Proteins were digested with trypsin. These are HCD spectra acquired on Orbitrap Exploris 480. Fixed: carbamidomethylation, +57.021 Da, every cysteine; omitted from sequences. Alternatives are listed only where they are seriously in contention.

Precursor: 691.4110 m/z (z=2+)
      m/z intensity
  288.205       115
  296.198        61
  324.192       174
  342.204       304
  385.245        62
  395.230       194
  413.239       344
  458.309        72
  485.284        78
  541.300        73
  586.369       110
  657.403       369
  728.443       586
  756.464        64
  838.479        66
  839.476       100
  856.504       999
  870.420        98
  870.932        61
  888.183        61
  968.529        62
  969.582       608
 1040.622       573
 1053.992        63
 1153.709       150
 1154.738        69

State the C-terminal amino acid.
Arginine (R).

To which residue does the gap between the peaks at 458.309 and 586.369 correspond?
The residue mass of glutamine (Q) is 128.059, which matches the gap of 128.060.

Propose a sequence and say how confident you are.
EVIAIQAAQAVLR - 99%

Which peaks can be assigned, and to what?
288.205 (y2), 324.192 (b3-H2O), 342.204 (b3), 385.245 (a4), 395.230 (b4-H2O), 413.239 (b4), 458.309 (y4), 586.369 (y5), 657.403 (y6), 728.443 (y7), 839.476 (y8-NH3), 856.504 (y8), 969.582 (y9), 1040.622 (y10), 1153.709 (y11)